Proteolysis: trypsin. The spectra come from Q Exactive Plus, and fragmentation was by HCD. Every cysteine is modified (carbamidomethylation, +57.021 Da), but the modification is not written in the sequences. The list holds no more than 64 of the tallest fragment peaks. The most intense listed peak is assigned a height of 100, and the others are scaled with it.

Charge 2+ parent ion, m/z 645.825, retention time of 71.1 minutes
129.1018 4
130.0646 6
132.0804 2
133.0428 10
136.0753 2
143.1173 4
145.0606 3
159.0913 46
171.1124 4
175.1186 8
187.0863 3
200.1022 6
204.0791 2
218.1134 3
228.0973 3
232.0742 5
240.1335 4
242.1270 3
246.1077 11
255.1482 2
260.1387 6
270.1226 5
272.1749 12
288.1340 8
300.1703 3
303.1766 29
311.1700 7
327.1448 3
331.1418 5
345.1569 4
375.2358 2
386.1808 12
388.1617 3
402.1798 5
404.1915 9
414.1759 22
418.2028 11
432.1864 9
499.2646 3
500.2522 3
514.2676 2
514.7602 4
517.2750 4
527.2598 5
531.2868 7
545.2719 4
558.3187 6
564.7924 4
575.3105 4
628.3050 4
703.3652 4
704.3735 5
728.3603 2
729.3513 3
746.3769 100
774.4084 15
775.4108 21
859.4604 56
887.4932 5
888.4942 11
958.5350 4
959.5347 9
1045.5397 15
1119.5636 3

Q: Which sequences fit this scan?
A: SGTWITNIDGAR
Posterior probability: 99%
Next best: none

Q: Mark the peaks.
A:
| m/z | ion |
|---|---|
| 145.0606 | b2 |
| 159.0913 | immonium W |
| 175.1186 | y1 |
| 218.1134 | a3 |
| 228.0973 | b3-H2O |
| 246.1077 | b3 |
| 260.1387 | internal TW-CO |
| 270.1226 | internal TW-H2O |
| 272.1749 | internal WI-CO |
| 288.1340 | internal TW |
| 300.1703 | internal WI |
| 303.1766 | y3 |
| 327.1448 | internal GTW-H2O |
| 345.1569 | internal GTW |
| 404.1915 | a4 |
| 414.1759 | b4-H2O |
| 418.2028 | y4 |
| 432.1864 | b4 |
| 514.7602 | y9-NH3++ |
| 517.2750 | a5 |
| 527.2598 | b5-H2O |
| 531.2868 | y5 |
| 545.2719 | b5 |
| 564.7924 | y10-H2O++ |
| 628.3050 | b6-H2O |
| 728.3603 | y7-H2O |
| 729.3513 | y7-NH3 |
| 746.3769 | y7 |
| 859.4604 | y8 |
| 1045.5397 | y9 |
Another precursor seems to contribute: GLCAIAQAESLR, charge 2, m/z 644.84; its peaks: b2 171.1124, b3 331.1418, y3 375.2358, b4 402.1798, y5 575.3105, y7 774.4084, y8 887.4932, y9 958.5350